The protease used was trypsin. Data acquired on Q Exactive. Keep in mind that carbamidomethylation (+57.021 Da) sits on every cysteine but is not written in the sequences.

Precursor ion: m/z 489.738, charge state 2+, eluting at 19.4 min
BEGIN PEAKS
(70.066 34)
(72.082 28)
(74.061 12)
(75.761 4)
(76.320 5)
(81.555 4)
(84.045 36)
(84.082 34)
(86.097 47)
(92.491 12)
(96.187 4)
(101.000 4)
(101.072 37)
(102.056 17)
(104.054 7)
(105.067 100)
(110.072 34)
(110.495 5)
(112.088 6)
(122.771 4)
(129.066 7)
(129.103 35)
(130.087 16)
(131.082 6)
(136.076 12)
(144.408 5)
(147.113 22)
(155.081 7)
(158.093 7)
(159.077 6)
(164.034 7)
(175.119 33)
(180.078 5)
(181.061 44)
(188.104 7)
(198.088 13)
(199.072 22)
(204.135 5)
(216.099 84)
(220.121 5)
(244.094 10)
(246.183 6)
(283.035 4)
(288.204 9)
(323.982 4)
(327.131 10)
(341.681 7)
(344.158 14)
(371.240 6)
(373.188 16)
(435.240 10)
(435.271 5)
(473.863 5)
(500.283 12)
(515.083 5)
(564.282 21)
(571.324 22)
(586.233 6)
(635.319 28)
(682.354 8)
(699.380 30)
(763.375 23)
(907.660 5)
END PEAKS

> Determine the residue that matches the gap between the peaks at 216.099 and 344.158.
The gap is 128.059, which matches glutamine (Q), residue mass 128.059.

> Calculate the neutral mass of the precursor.
By the relation M = (m/z − 1.00728) × 2, M is 977.461 Da.

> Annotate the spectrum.
y1 +R 175.119
y2 +I 288.204
y3 +M[Oxidation] 435.240
y4 +E 564.282
y5 +A 635.319
y6 +Q 763.375
b2 +SQ 216.099
b3 +Q 344.158
y1-NH3 158.093
y3-CH4SO 371.240
y4-CH4SO 500.283
y5-CH4SO 571.324
y6-CH4SO 699.380
y6-H2O 2+ 373.188
b2-H2O 198.088
b2-NH3 199.072
b3-NH3 327.131
a2 188.104
E-H2O immonium 84.045
L/I immonium 86.097
Q immonium 101.072
E immonium 102.056
M immonium 104.054
R-NH3 immonium 112.088

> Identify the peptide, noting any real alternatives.
SQQAEM[Oxidation]IR (99%)

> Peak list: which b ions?
b2 and b3.